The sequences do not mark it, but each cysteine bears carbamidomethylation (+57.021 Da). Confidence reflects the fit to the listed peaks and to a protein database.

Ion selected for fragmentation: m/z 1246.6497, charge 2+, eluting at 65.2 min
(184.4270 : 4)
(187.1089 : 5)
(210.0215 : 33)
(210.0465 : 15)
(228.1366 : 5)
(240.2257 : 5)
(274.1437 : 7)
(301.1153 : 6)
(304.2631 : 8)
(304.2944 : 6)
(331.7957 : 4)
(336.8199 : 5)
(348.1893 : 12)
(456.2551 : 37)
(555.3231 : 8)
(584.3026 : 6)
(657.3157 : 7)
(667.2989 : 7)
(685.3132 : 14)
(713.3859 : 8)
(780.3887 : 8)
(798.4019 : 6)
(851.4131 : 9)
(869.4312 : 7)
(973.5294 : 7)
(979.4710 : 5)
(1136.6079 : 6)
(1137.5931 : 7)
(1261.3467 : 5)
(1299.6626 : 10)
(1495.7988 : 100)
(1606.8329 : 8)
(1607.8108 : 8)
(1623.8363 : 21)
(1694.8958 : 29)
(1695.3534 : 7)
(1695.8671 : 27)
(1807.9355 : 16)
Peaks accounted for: y4 = 456.2551 | y5 = 555.3231 | y7 = 713.3859 | y9 = 973.5294 | y10 = 1136.6079 | y11 = 1299.6626 | y13 = 1495.7988 | y14 = 1623.8363 | y15 = 1694.8958 | b8 = 685.3132 | b9 = 798.4019 | b10 = 869.4312 | y14-NH3 = 1606.8329 | b8-H2O = 667.2989 | b9-H2O = 780.3887 | b10-H2O = 851.4131 | b11-H2O = 979.4710 | a2 = 187.1089 | a8 = 657.3157 | internal GAGD = 301.1153 | internal FLS = 348.1893
Ranking:
* DVGAGDGLLAQPVYYFLSAVPSPR (prob. 0.90)
Formula: C115H174N28O34
Backbone bonds with an ion: 10 of 23
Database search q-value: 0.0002
Protein match: Uncharacterized protein (TGGT1_239010, S7VZW8)
Protein positions: 491-514
Organism: Toxoplasma gondii
Measured neutral mass: 2491.285 Da
Residues the ladder does not order: D1-L8, P12-V13, F16-L17, S18-A19, P21-R24

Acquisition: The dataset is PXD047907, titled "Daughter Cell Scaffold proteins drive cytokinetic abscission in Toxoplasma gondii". The specimen is from Toxoplasma gondii GT1. Sample conditions: material: tachyzoites. The enzyme used for digestion was trypsin. These spectra were measured on Q Exactive.